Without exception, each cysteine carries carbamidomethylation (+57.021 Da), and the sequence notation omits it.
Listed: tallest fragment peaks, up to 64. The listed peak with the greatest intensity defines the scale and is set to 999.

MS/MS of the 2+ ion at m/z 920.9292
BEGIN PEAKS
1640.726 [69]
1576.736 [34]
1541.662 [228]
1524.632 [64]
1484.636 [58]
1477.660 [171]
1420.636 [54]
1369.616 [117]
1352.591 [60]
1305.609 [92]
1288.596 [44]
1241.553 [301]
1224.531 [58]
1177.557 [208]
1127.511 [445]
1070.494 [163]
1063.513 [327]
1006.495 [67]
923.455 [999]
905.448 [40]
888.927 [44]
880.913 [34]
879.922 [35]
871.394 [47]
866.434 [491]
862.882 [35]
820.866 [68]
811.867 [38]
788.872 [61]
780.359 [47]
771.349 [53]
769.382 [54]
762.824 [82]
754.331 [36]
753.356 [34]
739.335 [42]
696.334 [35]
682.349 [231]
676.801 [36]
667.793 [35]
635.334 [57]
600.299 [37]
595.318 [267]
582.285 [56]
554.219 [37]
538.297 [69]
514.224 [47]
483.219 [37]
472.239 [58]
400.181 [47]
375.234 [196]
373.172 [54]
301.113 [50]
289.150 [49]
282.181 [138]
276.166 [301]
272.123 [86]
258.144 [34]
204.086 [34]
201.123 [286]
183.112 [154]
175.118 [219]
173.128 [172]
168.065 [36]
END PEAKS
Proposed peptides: {"VTVGDQNGM[Oxidation]GPSSGYVTR": 0.99}
Molecular formula: C75H121N23O29S
Precursor error: +0.9 ppm
Share of listed intensity explained: 92%
Backbone bonds with an ion: 17 of 17
Stretches of unproven order: none
Peak labels:
923.455  y9
866.434  y8
1127.511  y11
1063.513  y11-CH4SO
276.166  y2
1241.553  y12
201.123  b2
595.318  y5
682.349  y6
1541.662  y15
175.118  y1
1177.557  y12-CH4SO
375.234  y3
173.128  a2
1477.660  y15-CH4SO
1070.494  y10
183.112  b2-H2O
282.181  b3-H2O
1369.616  y13
1305.609  y13-CH4SO
272.123  VGD internal
762.824  y15-NH3++
1640.726  y16
538.297  y4
820.866  y16++
1006.495  y10-CH4SO
1524.632  y15-NH3
788.872  y16-CH4SO++
1352.591  y13-NH3
1224.531  y12-NH3
1484.636  y14
472.239  b5
582.285  b6-H2O
1420.636  y14-CH4SO
769.382  y7
373.172  TVGD internal
301.113  GDQ internal
871.394  y17++
400.181  VGDQ internal
888.927  precursor-CH4SO++
905.448  y9-H2O
811.867  y16-H2O++
600.299  b6
676.801  y13-NH3++
754.331  b8-NH3
862.882  y17-NH3++
696.334  b7-H2O
1576.736  y16-CH4SO
258.144  TVG internal
753.356  b8-H2O

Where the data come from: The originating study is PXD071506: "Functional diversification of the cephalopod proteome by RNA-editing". Organisms in this study: Homo sapiens and Doryteuthis pealeii. The sample was digested using trypsin. Instrument and fragmentation method: Orbitrap Exploris 480, HCD.